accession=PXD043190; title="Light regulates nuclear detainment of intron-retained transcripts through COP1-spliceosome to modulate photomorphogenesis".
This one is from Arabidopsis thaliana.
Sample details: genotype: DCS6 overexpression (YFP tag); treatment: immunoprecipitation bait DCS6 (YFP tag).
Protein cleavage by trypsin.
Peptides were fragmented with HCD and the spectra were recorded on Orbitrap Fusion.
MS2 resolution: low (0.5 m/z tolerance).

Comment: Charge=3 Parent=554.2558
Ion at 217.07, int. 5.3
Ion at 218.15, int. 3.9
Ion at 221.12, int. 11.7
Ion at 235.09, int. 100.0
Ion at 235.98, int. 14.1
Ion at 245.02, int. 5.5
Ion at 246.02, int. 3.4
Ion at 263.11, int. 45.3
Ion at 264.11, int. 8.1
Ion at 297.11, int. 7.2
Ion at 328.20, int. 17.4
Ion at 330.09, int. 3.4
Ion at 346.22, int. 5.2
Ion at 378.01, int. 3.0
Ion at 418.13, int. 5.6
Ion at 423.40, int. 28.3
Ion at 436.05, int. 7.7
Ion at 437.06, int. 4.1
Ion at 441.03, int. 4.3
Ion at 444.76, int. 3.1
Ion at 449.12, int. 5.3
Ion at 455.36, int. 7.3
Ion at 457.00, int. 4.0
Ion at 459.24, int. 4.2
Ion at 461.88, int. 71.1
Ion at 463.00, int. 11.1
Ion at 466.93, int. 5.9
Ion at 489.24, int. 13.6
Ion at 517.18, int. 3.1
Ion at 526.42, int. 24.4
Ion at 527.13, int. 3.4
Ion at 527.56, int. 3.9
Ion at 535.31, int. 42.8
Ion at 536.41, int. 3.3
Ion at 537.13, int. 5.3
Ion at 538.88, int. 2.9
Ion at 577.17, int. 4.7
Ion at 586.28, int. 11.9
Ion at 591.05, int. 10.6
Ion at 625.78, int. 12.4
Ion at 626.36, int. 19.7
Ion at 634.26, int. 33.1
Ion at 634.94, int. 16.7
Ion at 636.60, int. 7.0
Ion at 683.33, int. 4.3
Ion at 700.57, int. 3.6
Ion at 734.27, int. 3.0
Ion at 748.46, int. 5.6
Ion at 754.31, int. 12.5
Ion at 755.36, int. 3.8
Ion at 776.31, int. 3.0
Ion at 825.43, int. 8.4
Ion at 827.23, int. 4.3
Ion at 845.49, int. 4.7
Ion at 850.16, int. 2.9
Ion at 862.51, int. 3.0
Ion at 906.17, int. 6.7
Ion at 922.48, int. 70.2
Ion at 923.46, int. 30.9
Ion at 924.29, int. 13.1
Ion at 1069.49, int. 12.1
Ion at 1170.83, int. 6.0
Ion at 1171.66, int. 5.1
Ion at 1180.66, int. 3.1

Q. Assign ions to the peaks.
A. 418.13 [y3]; 489.24 [y4]; 626.36 [y5]; 754.31 [y6]; 825.43 [y7]; 922.48 [y8]; 461.88 [y8++]; 1069.49 [y9]; 535.31 [y9++]; 586.28 [y10++]; 634.26 [y11++]; 423.40 [y11+++]; 263.11 [b2]; 526.42 [y9-H2O++]; 235.09 [a2]; 625.78 [y11-NH3++ or y11-H2O++]; 755.36 [y6 isotope]; 923.46 [y8 isotope]

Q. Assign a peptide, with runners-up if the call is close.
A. DFMPTFPAQHAQDR
Probability: 99%

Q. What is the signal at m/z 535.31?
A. The peak at m/z 535.31 is the ion y9++, which here means the last 9 residues (FPAQHAQDR), charge 2+.

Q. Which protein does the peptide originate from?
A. cyclin-dependent kinase (AT9943_LOCUS4874, A0A7G2E4R9), residues 707 to 720; the same sequence is also encoded elsewhere (other genes: 3).

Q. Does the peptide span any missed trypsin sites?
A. The peptide contains none.

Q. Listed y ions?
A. y3, y4, y5, y6, y7, y8, y9, y10 and y11.